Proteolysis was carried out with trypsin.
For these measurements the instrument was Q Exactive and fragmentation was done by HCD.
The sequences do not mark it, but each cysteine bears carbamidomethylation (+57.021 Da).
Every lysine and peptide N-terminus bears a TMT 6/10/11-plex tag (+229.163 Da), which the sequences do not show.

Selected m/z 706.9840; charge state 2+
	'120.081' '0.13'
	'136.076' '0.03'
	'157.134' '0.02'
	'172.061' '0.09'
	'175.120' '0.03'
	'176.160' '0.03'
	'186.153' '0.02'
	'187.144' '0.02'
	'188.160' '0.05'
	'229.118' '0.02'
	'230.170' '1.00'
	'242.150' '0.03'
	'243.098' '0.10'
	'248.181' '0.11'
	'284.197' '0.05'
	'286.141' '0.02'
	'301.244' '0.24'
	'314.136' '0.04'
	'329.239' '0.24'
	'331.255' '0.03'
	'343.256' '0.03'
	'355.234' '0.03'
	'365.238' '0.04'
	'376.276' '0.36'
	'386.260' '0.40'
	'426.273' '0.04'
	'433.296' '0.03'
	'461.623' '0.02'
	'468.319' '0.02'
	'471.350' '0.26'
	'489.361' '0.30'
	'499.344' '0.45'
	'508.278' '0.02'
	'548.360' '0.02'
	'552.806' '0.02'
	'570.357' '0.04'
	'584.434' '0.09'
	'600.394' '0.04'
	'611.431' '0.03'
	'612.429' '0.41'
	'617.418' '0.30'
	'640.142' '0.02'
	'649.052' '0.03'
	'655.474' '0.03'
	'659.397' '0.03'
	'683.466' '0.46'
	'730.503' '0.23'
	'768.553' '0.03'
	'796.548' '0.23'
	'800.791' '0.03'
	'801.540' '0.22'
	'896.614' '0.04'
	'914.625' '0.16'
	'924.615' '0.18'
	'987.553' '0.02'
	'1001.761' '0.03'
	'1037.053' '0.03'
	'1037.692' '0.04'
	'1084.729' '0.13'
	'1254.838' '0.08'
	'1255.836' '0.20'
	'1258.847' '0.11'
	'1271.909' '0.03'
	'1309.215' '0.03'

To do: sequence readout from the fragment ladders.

The neutral mass is 1411.953 Da for the 2+ precursor at m/z 706.9840.

y series | from C-terminus | start H2O + H+ (19.018):
y1 376.276: +357.258 = K(+229.16)
y2 489.361: +113.085 = L/I
y3 617.418: +128.057 = Q
y4 730.503: +113.085 = L/I
y5 801.540: +71.037 = A
y6 914.625: +113.085 = L/I
y8 1084.729: +170.104 = a gap consistent with A + V, or G + L/I
From the last y ion to the whole peptide (MH+): 328.23 = V with the terminal +229.16

From the N-terminus, the b series, with one proton (1.007) as its origin:
b1 329.239: +328.232 = V with the terminal +229.16
b2 386.260: +57.021 = G
b3 499.344: +113.084 = L/I
b4 612.429: +113.085 = L/I
b5 683.466: +71.037 = A
b6 796.548: +113.082 = L/I
b7 924.615: +128.067 = Q
b8 1037.692: +113.077 = L/I
How far from the last b ion to MH+ minus water? 357.26 = K(+229.16)

The peptide that matches is VGILAIQLK, with a calculated mass of 1411.953 Da. Caveat: nothing in these steps tells L from I.

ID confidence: confident, 99%
Peak annotations:
230.170: tag ion
242.150: int. IQ
284.197: int. GIL
301.244: a1
329.239: b1
355.234: int. IQL
376.276: y1
386.260: b2
426.273: int. LAIQ
471.350: a3
489.361: y2
499.344: b3
584.434: a4
600.394: y3-NH3
612.429: b4
617.418: y3
655.474: a5
683.466: b5
730.503: y4
768.553: a6
796.548: b6
801.540: y5
896.614: a7
914.625: y6
924.615: b7
1037.692: b8
1084.729: y8